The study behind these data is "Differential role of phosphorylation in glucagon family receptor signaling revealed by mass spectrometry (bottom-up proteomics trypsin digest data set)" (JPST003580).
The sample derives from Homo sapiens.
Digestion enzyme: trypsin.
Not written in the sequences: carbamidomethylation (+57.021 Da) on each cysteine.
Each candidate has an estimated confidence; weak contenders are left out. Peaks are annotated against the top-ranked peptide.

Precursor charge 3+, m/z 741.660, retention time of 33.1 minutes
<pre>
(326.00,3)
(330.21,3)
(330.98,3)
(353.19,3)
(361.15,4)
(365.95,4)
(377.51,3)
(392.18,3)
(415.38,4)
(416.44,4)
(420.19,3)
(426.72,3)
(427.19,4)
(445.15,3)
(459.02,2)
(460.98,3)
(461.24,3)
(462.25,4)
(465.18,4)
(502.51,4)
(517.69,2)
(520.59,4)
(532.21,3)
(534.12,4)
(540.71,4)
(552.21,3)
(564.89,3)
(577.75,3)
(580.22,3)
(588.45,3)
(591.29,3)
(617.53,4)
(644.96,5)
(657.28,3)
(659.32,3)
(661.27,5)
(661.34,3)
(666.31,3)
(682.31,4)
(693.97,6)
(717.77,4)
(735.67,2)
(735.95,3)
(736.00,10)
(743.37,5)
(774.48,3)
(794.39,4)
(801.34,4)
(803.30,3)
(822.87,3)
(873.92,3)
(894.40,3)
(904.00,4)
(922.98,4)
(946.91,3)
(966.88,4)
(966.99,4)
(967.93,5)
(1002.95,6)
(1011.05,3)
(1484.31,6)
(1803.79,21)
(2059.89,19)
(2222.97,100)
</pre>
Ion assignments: 461.24 (y3+ +WQK), 661.34 (y5+ +AE), 1803.79 (y15+), 2059.89 (y18+ +GAQ), 420.19 (b4+), 580.22 (b5+ +C), 532.21 (b10++), 735.67 (precursor-H2O+++), 736.00 (precursor-NH3+++), 2222.97 (precursor+)
Top hit: YGAQCTSAHSQEELAEWQK
Match confidence: 90%
Calculated monoisotopic mass: 2221.9698 Da
Explained intensity: 46%
Backbone bonds with an ion: 6 of 18
Order taken from the database: G2-Q4, T6-S10, Q11-L14, A15-E16, W17-K19